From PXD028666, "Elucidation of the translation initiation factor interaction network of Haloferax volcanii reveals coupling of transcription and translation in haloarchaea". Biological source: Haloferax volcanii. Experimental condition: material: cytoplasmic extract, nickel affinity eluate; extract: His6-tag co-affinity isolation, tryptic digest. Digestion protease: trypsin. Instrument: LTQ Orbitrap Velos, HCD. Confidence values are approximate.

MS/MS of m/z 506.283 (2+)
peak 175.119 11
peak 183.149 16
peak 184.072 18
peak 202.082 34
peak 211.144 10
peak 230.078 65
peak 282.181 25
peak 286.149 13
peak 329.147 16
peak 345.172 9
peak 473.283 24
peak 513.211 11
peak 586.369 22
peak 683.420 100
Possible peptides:
#1 NDVPLAVQR | near certain, 99%
Matched intensity: 90% | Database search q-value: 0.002 | Neutral mass: 1010.551 Da
Peak identities: y(1) = 175.119, internal-PL-CO = 183.149, a(2) = 202.082, internal-PL = 211.144, b(2) = 230.078, internal-PLA = 282.181, y(2)-NH3 = 286.149, b(3) = 329.147, y(4) = 473.283, y(5) = 586.369, y(6) = 683.420